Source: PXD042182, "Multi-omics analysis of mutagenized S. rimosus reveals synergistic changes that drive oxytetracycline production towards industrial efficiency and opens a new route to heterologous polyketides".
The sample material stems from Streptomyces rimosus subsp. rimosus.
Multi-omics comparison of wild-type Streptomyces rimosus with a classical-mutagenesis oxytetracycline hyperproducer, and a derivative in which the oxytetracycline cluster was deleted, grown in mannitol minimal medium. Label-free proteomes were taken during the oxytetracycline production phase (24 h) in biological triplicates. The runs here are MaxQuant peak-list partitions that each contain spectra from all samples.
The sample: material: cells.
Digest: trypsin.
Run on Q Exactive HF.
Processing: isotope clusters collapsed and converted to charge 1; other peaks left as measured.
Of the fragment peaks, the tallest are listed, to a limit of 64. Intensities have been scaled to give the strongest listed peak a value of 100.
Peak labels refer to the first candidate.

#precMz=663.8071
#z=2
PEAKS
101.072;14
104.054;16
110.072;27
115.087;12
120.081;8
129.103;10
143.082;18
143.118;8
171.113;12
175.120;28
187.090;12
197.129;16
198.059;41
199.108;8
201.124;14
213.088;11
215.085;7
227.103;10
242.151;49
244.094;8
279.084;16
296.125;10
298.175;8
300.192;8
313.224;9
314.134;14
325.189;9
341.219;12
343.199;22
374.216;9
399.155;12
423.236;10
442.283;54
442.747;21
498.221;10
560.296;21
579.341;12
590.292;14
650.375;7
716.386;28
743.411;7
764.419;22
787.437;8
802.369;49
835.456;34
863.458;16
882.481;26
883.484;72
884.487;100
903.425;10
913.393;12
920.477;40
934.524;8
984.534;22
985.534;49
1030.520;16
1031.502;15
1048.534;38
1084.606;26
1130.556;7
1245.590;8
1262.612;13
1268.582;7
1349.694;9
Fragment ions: 175.120 [y1], 423.236 [y3], 560.296 [y4], 716.386 [y6], 863.458 [y7], 920.477 [y8], 1048.534 [y9], 590.292 [y10^2+], 279.084 [b2], 1030.520 [y9-H2O], 1031.502 [y9-NH3], 215.085 [b2-CH4SO], 101.072 [immonium Q], 104.054 [immonium M], 110.072 [immonium H], 120.081 [immonium F]
Candidate peptides:
1. M[+15.9949]MQGFGVHTFR (prob. 0.90)
2. MM[+15.9949]QGFGVHTFR (prob. 0.10)
Modified residues: oxidation on M1 | Molecular formula: C58H87N17O15S2 | Calculated mass: 1325.6009 Da | Protein match: Catalase (katE, A0ABY3ZCM1) | Protein's organism: Streptomyces rimosus